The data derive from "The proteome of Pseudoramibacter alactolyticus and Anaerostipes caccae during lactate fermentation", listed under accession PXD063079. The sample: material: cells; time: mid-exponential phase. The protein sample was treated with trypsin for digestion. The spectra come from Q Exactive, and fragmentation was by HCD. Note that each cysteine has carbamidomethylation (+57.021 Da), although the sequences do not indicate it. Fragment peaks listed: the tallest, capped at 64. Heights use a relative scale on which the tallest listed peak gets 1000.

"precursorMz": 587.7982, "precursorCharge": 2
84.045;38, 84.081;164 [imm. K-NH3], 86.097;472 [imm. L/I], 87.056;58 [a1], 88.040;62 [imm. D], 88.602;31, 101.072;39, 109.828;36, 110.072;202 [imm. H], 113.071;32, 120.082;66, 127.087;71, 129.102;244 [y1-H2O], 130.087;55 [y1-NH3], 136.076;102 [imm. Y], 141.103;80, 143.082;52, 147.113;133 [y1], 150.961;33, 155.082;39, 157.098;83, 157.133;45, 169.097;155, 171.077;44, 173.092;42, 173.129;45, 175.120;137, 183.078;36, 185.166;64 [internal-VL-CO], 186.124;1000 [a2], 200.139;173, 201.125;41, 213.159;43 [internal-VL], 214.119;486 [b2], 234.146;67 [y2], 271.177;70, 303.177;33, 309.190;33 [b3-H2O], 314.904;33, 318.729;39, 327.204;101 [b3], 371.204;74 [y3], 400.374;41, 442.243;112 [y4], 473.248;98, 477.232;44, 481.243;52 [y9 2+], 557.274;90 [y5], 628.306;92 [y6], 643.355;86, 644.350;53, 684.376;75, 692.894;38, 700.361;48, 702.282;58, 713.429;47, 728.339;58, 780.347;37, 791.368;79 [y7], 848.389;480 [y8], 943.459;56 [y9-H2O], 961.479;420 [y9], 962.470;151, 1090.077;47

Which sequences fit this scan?
NVLGYADAHSK
How sure: very strong, 99%